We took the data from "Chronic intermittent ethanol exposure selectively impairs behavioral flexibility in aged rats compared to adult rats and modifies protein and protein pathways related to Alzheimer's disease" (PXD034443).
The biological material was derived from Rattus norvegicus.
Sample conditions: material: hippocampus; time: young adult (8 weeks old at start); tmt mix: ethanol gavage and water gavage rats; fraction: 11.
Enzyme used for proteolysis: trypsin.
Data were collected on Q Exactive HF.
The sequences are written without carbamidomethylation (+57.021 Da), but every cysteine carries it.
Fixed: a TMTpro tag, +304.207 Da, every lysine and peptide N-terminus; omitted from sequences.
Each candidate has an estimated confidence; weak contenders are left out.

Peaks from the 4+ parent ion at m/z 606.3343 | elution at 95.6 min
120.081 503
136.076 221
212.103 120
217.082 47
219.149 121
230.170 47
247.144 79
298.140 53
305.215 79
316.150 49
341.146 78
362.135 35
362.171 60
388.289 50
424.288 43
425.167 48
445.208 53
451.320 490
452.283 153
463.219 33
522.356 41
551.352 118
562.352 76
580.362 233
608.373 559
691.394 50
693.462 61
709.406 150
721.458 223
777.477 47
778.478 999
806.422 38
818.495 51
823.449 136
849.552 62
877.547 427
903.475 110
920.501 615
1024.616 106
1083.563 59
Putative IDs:
- FVGLGVFVDTYPNEEK (0.99)
Formula: C101[13C]14H174N20[15N]4O32
Error: +0.2 ppm
Backbone bonds with an ion: 13 of 15
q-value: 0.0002
Organism: Rattus norvegicus
Neutral mass: 2421.308 Da
Order not fixed by the main ion series: V8-T10
Annotation: 778.478: b5 | 920.501: y5 | 608.373: b3 | 120.081: Imm-F | 451.320: y1 | 877.547: b6 | 580.362: y2 | 721.458: b4 | 136.076: Imm-Y | 452.283: b1 | 709.406: y3 | 823.449: y4 | 219.149: int VF-28 | 212.103: int PN | 551.352: b2 | 903.475: y5-17 | 1024.616: b7 | 305.215: whole tag | 247.144: int VF | 341.146: int PNE | 562.352: y2-18 | 849.552: a6 | 693.462: a4 | 362.171: int FVD | 1083.563: y6 | 298.140: int VDT-18 | 691.394: y3-18 | 316.150: int VDT | 217.082: int DT | 424.288: a1 | 806.422: y4-17 | 463.219: int FVDT